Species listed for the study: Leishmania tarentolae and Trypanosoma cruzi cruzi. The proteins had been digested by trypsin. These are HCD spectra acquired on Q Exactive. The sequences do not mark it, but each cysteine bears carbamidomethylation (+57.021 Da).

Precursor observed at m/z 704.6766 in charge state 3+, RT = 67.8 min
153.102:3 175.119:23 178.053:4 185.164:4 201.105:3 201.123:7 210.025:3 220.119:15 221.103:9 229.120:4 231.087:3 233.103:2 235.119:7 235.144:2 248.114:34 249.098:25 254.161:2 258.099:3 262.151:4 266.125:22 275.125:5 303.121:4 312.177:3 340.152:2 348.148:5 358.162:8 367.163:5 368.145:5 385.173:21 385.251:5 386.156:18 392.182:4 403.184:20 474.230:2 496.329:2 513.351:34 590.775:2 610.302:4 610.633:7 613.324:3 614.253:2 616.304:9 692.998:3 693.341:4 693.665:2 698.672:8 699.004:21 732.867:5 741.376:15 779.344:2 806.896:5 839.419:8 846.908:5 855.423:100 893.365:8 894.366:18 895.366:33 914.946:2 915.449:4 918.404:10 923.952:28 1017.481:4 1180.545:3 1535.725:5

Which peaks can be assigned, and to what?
{"y1": 175.119, "y2": 312.177, "y5": 613.324, "y7": 839.419, "y12 2+": 741.376, "y13 2+": 806.896, "y14 2+": 855.423, "y15 2+": 923.952, "y15 3+": 616.304, "b2": 266.125, "b3": 403.184, "y12-NH3 2+": 732.867, "y14-NH3 2+": 846.908, "y15-H2O 2+": 914.946, "b2-H2O": 248.114, "b2-NH3": 249.098, "b3-H2O": 385.173, "b3-NH3": 386.156, "b5-NH3": 614.253, "precursor-H2O 3+": 698.672, "precursor-NH3 3+": 699.004, "int EV-CO": 201.123, "int EV": 229.120, "int HP": 235.119, "int RP": 254.161, "int HH": 275.125, "y15-H2O 2+ M+1": 915.449}

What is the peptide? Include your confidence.
QHHPMPQFNRPEVAMHR, secure